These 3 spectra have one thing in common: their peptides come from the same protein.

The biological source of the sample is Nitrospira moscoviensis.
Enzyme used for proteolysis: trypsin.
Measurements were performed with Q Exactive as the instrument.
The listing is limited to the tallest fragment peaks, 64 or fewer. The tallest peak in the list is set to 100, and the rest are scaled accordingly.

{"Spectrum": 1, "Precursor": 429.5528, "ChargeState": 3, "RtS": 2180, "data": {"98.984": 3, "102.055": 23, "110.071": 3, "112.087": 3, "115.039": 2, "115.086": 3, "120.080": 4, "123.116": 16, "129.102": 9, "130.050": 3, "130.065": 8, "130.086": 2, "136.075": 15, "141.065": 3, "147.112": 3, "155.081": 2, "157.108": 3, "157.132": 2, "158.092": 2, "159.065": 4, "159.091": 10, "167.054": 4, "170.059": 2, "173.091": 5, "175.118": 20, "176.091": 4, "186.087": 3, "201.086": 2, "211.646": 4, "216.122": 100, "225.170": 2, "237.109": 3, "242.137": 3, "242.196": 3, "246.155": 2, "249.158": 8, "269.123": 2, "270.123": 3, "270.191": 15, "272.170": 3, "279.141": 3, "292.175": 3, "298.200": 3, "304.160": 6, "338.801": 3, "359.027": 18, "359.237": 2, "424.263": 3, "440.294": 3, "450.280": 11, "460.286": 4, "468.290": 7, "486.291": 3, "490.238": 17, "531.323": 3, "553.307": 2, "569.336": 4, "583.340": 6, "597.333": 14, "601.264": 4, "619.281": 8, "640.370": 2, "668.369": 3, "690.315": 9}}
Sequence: RLPTEAEWER
Probability correct: 99%
Also possible: none found
Ion assignments: 102.055 immonium E; 112.087 immonium R-NH3; 157.108 y1-H2O; 158.092 y1-NH3; 159.091 immonium W; 175.118 y1; 237.109 y3-NH3(2+); 242.196 a2; 270.191 b2; 304.160 y2; 440.294 a4; 450.280 b4-H2O; 468.290 b4; 490.238 y3; 569.336 a5; 597.333 b5; 601.264 y4-H2O; 619.281 y4; 640.370 a6; 668.369 b6; 690.315 y5

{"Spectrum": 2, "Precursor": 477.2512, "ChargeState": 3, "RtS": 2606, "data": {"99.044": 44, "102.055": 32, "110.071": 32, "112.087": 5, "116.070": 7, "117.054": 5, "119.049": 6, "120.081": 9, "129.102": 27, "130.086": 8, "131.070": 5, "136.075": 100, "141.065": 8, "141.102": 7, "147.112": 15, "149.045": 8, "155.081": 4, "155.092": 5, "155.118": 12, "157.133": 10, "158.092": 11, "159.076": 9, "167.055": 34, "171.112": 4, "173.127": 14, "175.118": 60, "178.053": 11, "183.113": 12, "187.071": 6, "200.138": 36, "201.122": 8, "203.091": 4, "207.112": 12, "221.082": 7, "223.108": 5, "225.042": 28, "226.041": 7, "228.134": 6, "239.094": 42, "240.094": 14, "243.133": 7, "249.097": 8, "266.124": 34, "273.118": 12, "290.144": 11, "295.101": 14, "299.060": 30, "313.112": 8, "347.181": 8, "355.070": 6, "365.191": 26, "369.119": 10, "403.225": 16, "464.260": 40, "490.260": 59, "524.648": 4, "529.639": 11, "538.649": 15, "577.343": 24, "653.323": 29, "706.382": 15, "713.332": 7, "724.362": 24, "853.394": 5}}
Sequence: HQVVLEAYSIDR
Probability correct: 99%
Also possible: none found
Ion assignments: 102.055 immonium E; 110.071 immonium H; 112.087 immonium R-NH3; 136.075 immonium Y; 158.092 y1-NH3; 173.127 int. SI-CO; 175.118 y1; 183.113 int. SI-H2O; 200.138 int. QV-CO; 201.122 int. SI; 228.134 int. QV; 243.133 int. LE; 249.097 b2-NH3; 266.124 b2; 273.118 y2-NH3; 290.144 y2; 347.181 b3-H2O; 365.191 b3; 403.225 y3; 464.260 b4; 490.260 y4; 577.343 b5; 653.323 y5; 706.382 b6; 724.362 y6; 853.394 y7

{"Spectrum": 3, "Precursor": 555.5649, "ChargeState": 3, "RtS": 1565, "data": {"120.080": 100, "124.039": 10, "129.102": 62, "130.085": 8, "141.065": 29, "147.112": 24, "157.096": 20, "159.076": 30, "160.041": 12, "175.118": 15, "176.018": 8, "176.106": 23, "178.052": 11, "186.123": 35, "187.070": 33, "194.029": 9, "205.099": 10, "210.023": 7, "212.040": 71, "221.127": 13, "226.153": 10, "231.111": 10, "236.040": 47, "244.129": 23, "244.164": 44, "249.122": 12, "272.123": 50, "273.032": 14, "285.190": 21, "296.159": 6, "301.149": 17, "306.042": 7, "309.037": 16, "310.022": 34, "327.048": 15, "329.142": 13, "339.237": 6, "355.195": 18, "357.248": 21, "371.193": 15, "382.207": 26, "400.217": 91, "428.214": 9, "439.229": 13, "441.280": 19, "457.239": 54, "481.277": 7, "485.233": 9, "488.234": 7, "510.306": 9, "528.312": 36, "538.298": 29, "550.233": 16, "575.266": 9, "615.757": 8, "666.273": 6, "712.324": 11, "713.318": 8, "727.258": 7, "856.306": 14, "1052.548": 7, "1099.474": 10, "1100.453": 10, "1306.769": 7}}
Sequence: GEFTMGSNEHSDEPK
Probability correct: 99%
Also possible: none found
Ion assignments: 120.080 immonium F; 129.102 y1-H2O; 130.085 y1-NH3; 147.112 y1; 159.076 a2; 187.070 b2; 226.153 y2-H2O; 244.164 y2; 355.195 y3-H2O; 488.234 y4; 550.233 y10(2+); 575.266 y5; 615.757 y11(2+); 666.273 y12(2+); 712.324 y6; 1099.474 y10

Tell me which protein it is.
Sulfatase-modifying factor enzyme-like domain-containing protein (NITMOv2_0132, A0A0K2G7I8).

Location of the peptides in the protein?
GEFTMGSNEHSDEPK (41-55), HQVVLEAYSIDR (56-67), RLPTEAEWER (120-129).

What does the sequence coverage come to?
12%, that is 37 of 321 residues.